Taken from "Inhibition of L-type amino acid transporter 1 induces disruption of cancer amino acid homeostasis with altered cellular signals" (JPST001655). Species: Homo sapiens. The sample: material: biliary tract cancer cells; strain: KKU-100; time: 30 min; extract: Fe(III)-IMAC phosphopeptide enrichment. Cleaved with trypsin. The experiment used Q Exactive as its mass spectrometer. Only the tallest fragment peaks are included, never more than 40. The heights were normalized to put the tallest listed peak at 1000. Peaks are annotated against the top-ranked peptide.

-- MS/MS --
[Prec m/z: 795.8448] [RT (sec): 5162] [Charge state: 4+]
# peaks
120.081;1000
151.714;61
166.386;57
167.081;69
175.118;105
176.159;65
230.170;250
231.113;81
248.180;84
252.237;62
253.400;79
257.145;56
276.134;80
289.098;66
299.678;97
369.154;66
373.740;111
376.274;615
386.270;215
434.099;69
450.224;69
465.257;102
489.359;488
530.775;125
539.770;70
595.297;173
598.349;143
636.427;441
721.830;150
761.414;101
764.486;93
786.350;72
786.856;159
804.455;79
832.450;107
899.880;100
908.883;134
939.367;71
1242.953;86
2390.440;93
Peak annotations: imm(F) 120.081, whole tag 230.170, internal FQ 276.134, b(3)++ 299.678, y(1) 376.274, b(1) 386.270, b(6)++ 465.257, y(2) 489.359, b(7)++ 530.775, b(8)++ 595.297, b(3) 598.349, y(3) 636.427, b(4) 761.414, y(4) 764.486, a(5) 804.455, b(5) 832.450
What it could be:
- [+229.1629]-RPDYAPMES[+79.9663]S[+79.9663]DEEDEEFQFIK[+229.1629] (secure, 99%)
Chemical formula: C127[13C]8H202N28[15N]2O52P2S
Calculated monoisotopic mass: 3179.3489 Da
Mass error: +0.4 ppm
Matched intensity: 67%
Backbone bonds with an ion: 11 of 20
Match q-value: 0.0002
Protein match: Microfibrillar-associated protein 1 (MFAP1, P55081)
Species: Homo sapiens
Order taken from the database: P2-D3, S9-F17